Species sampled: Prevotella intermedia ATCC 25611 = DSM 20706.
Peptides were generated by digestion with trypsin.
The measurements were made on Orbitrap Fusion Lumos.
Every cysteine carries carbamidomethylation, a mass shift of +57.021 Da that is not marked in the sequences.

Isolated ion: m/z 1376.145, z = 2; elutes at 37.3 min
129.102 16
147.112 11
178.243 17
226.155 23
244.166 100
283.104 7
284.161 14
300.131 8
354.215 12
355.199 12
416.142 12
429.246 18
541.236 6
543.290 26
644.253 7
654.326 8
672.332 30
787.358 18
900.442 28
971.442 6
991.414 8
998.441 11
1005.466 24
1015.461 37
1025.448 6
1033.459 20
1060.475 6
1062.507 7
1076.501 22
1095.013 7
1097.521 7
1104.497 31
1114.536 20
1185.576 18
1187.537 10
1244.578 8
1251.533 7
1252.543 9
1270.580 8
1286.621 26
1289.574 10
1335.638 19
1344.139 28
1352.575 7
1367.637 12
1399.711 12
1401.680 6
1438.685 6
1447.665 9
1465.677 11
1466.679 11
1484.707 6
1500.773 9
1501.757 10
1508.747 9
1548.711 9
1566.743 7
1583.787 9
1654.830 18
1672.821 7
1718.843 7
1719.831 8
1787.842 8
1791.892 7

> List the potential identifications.
ISTFDSGSTHAM[Oxidation]TLTAVDLDENGQPK 0.99

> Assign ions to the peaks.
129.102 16 y1-H2O
147.112 11 y1
178.243 17 none
226.155 23 y2-H2O
244.166 100 y2
283.104 7 none
284.161 14 b3-H2O
300.131 8 int(NGQ)
354.215 12 y3-H2O
355.199 12 y3-NH3
416.142 12 int(DENG)
429.246 18 y4
541.236 6 none
543.290 26 y5
644.253 7 none
654.326 8 y6-H2O
672.332 30 y6
787.358 18 y7
900.442 28 y8
971.442 6 none
991.414 8 none
998.441 11 y9-NH3
1005.466 24 a10
1015.461 37 y9
1025.448 6 none
1033.459 20 b10
1060.475 6 none
1062.507 7 none
1076.501 22 a11
1095.013 7 none
1097.521 7 y10-NH3
1104.497 31 b11
1114.536 20 y10
1185.576 18 y11
1187.537 10 b12-CH4SO
1244.578 8 none
1251.533 7 b12
1252.543 9 b12 M+1
1270.580 8 none
1286.621 26 y12
1289.574 10 none
1335.638 19 none
1344.139 28 precursor-CH4SO^2+
1352.575 7 b13
1367.637 12 precursor-NH3^2+
1399.711 12 y13
1401.680 6 none
1438.685 6 none
1447.665 9 b14-H2O
1465.677 11 none
1466.679 11 none
1484.707 6 none
1500.773 9 none
1501.757 10 none
1508.747 9 none
1548.711 9 b15-H2O
1566.743 7 none
1583.787 9 y15-CH4SO
1654.830 18 y16-CH4SO
1672.821 7 b17-CH4SO
1718.843 7 none
1719.831 8 none
1787.842 8 b18-CH4SO
1791.892 7 y17-CH4SO